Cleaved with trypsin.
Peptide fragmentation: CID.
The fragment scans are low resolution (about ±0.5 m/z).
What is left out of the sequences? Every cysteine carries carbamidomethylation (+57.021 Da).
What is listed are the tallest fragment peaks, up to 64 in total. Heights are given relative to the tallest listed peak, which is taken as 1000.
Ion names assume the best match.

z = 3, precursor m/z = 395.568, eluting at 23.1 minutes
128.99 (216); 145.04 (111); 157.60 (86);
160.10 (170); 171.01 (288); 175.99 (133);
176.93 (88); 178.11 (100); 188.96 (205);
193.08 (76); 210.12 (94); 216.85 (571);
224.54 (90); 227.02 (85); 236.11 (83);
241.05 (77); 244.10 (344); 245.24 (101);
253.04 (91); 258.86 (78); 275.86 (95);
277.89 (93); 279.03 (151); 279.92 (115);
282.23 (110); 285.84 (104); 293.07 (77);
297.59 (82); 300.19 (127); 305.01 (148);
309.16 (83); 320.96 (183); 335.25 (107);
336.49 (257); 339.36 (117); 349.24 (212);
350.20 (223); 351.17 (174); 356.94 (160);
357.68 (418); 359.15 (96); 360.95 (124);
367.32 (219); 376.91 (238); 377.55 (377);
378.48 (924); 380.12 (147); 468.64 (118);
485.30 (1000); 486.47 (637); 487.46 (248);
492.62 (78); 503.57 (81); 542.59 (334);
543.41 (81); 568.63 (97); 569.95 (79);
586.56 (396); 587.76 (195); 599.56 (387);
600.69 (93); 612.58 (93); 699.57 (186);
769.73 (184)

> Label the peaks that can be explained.
599.56 y5; 356.94 y6^2 +L; 769.73 y7 +G; 485.30 y9^2 +AK; 542.59 y10^2 +D; 586.56 b6; 699.57 b7 +L; 339.36 y3-H2O; 244.10 y2 or y4^2; 600.69 y5 M+1

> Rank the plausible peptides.
TDAKGLLELPK
Reliability: 99%

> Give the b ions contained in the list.
b6 and b7.

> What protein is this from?
Secreted protein (SLIV_27710, A0ABN4E061), residues 531 to 541.

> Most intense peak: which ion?
The ion at m/z 485.30 is y9^2, corresponding to the last 9 residues (AKGLLELPK), charge 2+.